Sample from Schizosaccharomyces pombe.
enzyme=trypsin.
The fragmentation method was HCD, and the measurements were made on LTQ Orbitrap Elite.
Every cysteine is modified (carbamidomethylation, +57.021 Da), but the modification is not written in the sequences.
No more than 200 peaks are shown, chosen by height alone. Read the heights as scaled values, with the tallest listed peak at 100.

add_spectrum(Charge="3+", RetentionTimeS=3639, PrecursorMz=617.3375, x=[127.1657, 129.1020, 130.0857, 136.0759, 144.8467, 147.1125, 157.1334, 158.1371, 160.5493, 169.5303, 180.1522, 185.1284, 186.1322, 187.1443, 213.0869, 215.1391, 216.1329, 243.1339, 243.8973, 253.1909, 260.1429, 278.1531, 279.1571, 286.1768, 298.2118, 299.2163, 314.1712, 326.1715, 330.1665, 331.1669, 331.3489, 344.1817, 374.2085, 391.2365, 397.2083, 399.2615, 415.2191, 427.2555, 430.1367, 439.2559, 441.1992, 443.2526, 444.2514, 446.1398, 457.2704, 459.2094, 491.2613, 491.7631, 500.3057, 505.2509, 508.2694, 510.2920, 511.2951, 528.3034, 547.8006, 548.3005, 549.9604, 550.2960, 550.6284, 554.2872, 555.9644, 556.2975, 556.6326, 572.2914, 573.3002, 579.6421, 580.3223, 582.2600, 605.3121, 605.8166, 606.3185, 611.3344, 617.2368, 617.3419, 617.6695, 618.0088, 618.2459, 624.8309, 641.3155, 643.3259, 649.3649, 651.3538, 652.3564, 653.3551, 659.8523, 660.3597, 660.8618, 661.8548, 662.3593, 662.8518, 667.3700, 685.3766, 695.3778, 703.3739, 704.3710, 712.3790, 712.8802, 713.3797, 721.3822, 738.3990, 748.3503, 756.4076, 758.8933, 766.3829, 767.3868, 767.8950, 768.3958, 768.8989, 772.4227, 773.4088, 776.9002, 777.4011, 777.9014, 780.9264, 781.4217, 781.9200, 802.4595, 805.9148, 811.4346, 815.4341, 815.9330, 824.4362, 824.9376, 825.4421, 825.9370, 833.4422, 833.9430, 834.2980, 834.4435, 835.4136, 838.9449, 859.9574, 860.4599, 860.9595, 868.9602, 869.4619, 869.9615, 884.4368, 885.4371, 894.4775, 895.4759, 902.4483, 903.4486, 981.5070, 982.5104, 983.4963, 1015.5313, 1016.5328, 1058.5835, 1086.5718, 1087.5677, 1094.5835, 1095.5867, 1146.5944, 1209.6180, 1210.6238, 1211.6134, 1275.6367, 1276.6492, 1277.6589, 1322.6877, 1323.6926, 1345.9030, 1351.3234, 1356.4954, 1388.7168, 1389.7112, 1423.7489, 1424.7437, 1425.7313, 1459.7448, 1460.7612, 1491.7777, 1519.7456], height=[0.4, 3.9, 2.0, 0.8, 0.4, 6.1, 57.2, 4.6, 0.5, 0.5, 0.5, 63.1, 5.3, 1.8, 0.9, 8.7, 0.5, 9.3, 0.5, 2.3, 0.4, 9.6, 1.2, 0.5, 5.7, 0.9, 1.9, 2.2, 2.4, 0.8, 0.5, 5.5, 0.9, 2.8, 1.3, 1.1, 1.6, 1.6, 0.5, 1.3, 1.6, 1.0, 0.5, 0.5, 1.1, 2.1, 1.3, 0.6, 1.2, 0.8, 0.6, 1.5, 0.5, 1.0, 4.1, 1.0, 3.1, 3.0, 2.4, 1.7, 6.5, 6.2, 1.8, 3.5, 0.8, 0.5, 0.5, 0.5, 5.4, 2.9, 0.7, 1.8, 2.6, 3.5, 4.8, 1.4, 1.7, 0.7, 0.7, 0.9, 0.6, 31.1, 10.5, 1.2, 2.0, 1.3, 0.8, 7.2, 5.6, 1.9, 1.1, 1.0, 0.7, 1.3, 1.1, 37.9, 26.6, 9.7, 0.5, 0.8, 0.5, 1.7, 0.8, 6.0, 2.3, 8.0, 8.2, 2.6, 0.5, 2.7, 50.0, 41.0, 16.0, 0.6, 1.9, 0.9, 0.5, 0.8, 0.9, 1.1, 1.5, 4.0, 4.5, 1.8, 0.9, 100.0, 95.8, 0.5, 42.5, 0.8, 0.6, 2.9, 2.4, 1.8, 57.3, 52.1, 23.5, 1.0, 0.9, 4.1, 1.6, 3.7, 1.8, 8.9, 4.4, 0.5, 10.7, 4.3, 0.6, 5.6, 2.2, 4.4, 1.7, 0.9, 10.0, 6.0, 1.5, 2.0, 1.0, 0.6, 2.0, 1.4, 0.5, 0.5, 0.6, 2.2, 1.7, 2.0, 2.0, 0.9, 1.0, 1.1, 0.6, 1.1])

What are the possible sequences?
LALETIDLSKDPYLMK
Probability correct: 0.99
Alternative assignments: n/a

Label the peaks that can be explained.
129.1020 y1-H2O; 130.0857 y1-NH3; 136.0759 Y immonium; 147.1125 y1; 157.1334 a2; 158.1371 a2 13C; 185.1284 b2; 186.1322 b2 13C; 187.1443 int(TI-CO); 213.0869 int(DP); 215.1391 int(TI); 216.1329 int(SK); 243.1339 int(LE); 260.1429 y2-H2O; 278.1531 y2; 279.1571 y2 13C; 298.2118 b3; 299.2163 b3 13C; 314.1712 int(ALE); 326.1715 int(LET-H2O); 330.1665 int(TID); 331.1669 int(TID) 13C; 344.1817 int(LET); 374.2085 y3-NH3; 391.2365 y3; 399.2615 a4; 415.2191 int(ALET); 427.2555 b4; 443.2526 int(TIDL); 444.2514 int(TIDL) 13C; 459.2094 int(ETID); 491.2613 y8 2+; 491.7631 y8 2+ 13C; 500.3057 a5; 505.2509 int(PYLM); 510.2920 b5-H2O; 511.2951 b5-H2O 13C; 528.3034 b5; 547.8006 y9 2+; 548.3005 y9 2+ 13C; 555.9644 y14 3+; 556.2975 y14 3+ 13C; 556.6326 y14 3+ 13C2; 579.6421 y15 3+; 605.3121 y10 2+; 605.8166 y10 2+ 13C; 606.3185 y10 2+ 13C2; 611.3344 precursor-H2O 3+; 617.3419 precursor 3+; 651.3538 y5; 652.3564 y5 13C; 653.3551 y5 13C2; 661.8548 y11 2+; 662.3593 y11 2+ 13C; 703.3739 y12-H2O 2+; 712.3790 y12 2+; 712.8802 y12 2+ 13C; 713.3797 y12 2+ 13C2; 721.3822 b13-H2O 2+; 738.3990 b7-H2O; 756.4076 b7; 766.3829 y6; 767.3868 y6 13C; 767.8950 y13-H2O 2+; 768.3958 y13-H2O 2+ 13C; 768.8989 y13-H2O 2+ 13C2; 776.9002 y13 2+; 777.4011 y13 2+ 13C; 777.9014 y13 2+ 13C2; 824.4362 y14-H2O 2+; 824.9376 y14-H2O 2+ 13C; 825.4421 y14-H2O 2+ 13C2; 825.9370 y14-H2O 2+ 13C3; 833.4422 y14 2+; 833.9430 y14 2+ 13C; 834.4435 y14 2+ 13C2; 859.9574 y15-H2O 2+; 860.4599 y15-H2O 2+ 13C; 860.9595 y15-H2O 2+ 13C2; 868.9602 y15 2+; 869.4619 y15 2+ 13C; 869.9615 y15 2+ 13C2; 894.4775 y7; 895.4759 y7 13C; 981.5070 y8; 982.5104 y8 13C; 1094.5835 y9; 1095.5867 y9 13C; 1209.6180 y10; 1210.6238 y10 13C; 1423.7489 y12; 1424.7437 y12 13C